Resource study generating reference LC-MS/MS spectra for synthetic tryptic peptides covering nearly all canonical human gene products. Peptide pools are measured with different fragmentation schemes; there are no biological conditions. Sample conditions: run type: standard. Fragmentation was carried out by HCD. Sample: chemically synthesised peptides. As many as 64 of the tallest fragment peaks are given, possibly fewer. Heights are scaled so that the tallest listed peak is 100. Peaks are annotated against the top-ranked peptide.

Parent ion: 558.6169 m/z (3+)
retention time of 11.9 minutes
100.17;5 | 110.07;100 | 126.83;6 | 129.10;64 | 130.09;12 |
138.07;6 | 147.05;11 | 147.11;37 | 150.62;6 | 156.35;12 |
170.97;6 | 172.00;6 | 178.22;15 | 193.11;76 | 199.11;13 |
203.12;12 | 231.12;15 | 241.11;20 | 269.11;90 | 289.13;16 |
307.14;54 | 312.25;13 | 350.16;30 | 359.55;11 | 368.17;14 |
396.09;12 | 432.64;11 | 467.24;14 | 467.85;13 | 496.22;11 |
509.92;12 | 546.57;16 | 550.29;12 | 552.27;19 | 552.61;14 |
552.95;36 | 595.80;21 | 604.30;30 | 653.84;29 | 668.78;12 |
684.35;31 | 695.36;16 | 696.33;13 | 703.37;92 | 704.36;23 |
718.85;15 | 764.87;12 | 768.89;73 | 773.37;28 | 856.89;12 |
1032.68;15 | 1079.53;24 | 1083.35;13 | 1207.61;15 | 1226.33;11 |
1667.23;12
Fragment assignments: {"Imm-H": 110.07, "y1-H2O": 129.10, "y1-NH3": 130.09, "y1": 147.11, "MV-CO internal": 203.12, "MV internal": 231.12, "a2": 241.11, "b2": 269.11, "y2-H2O": 289.13, "y2": 307.14, "b3-H2O": 350.16, "b3": 368.17, "b4": 467.24, "prec-H2O^3": 552.61, "prec-NH3^3": 552.95, "y10-NH3^2": 595.80, "y10^2": 604.30, "y11^2": 653.84, "b12^2": 684.35, "y5": 695.36, "y12^2": 703.37, "y13^2": 768.89, "y9": 1079.53, "y10": 1207.61}
Candidate peptides:
- HMVVQGGNRPYKC[Carbamidomethyl]K - secure
Modifications: carbamidomethylation on C13
Mass error: -0.1 ppm
Intensity explained: 65%
Neutral mass: 1672.829 Da